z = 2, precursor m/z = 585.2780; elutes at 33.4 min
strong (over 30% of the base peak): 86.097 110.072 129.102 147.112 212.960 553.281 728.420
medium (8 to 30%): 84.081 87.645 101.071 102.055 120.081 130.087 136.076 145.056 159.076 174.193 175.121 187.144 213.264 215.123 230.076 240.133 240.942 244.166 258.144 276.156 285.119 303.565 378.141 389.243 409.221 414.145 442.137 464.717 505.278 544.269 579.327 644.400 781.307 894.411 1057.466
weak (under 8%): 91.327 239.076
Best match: (fo)-M(ox)EHPELLEK
Match probability: 65%
Alternatives: anything else - 35%
Precursor neutral mass: 1168.541 Da
Interpreted peaks: 84.08 immonium K-NH3 | 86.10 immonium L/I | 102.06 immonium E | 110.07 immonium H | 129.10 y1-H2O | 130.09 y1-NH3 | 147.11 y1 | 258.14 y2-H2O | 276.16 y2 | 378.14 b3-CH4SO | 389.24 y3 | 414.15 a3 | 442.14 b3 | 553.28 prec-CH4SO++ | 728.42 y6 | 781.31 b6 | 894.41 b7

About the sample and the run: Origin (species): Bos taurus. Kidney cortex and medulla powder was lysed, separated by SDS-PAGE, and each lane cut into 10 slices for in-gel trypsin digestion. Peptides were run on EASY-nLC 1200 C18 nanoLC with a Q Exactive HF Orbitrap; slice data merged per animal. Sample details: strain: German Holstein; material: kidney cortex and medulla; medium: total mixed ration, 15% crude protein. The protease here was trypsin. The peptides were measured on Q Exactive HF.